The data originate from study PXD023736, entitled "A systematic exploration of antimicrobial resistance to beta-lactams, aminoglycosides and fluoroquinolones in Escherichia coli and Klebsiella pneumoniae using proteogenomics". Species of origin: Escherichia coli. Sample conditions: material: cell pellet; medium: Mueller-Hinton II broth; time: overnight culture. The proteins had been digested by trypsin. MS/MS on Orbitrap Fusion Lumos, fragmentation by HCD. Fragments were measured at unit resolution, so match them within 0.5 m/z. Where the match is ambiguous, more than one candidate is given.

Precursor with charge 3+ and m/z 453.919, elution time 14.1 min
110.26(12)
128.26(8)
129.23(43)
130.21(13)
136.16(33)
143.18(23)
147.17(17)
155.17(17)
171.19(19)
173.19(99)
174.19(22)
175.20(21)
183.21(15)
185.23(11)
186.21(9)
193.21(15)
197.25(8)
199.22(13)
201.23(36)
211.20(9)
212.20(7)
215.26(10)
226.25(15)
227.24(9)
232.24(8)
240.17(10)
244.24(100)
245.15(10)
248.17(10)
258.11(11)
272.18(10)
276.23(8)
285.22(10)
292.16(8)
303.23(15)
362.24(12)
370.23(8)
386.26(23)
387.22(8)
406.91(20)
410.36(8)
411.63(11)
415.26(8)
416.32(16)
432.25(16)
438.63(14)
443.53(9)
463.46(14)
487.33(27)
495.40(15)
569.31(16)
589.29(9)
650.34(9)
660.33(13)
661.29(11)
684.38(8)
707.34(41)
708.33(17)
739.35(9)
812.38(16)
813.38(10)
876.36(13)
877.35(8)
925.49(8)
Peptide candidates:
1) SIAVIGASM(ox)KPNR | 99%
Theoretical neutral mass: 1358.7340 Da; Cleavages seen: 6 of 12; Taxon: Escherichia coli; Residues the ladder does not order: S1-I2, A7-K10, P11-R13
Peak labels: 173.19 [a2], 183.21 [b2-H2O], 201.23 [b2], 244.24 [a3], 272.18 [b3], 386.26 [y3], 387.22 [y3 13C], 410.36 [y7++], 495.40 [y9++], 876.36 [y8], 877.35 [y8 13C]